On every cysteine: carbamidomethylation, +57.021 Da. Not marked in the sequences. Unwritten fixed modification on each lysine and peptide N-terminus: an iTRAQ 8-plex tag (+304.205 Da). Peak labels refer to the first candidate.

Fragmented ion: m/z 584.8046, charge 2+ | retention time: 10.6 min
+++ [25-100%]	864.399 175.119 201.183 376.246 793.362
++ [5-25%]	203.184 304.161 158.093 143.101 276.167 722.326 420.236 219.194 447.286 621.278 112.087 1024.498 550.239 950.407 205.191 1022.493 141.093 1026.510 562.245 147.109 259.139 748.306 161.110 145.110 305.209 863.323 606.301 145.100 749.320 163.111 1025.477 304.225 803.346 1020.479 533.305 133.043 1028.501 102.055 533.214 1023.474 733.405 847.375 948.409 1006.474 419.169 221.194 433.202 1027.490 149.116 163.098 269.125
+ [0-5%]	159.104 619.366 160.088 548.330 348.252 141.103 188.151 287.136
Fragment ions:
| m/z | ion |
|---|---|
| 175.119 | y1 |
| 376.246 | b1 |
| 793.362 | y8 |
| 158.093 | y1-NH3 |
| 276.167 | y2 |
| 722.326 | y7 |
| 447.286 | b2 |
| 621.278 | y6 |
| 112.087 | R-NH3 immonium |
| 550.239 | y5 |
| 259.139 | y2-NH3 |
| 133.043 | C(cam) immonium |
| 533.214 | y5-NH3 |
| 733.405 | b6 |
| 419.169 | y3-NH3 |
| 619.366 | b4 |
| 548.330 | b3 |
| 348.252 | a1 |
| 287.136 | int. TAGG |
Sequences that fit:
- AATAGGCTR (99%)
Precursor mass error: -2.3 ppm
Cleavages seen: 7 of 8
Source protein: Dihydroorotase (MAE_14180, B0JU52)
Protein positions: 85-93
Organism: Microcystis aeruginosa
Measured neutral mass: 1167.595 Da
Order not shown by the fragments: none

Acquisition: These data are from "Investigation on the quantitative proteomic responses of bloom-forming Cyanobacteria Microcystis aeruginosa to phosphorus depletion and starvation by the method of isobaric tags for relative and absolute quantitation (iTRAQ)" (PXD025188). Species: Microcystis aeruginosa. The sample: strain: FACHB-905; material: cells; medium: BG-11 with varied phosphorus; time: 7 days; mixed conditions: phosphorus 5.4 mg/L (2 replicates), 0.054 mg/L (3 replicates), 0 mg/L (3 replicates); fraction: SCX fraction 7. Proteolytic enzyme: trypsin. The instrument was Q Exactive HF, and the fragmentation method was HCD.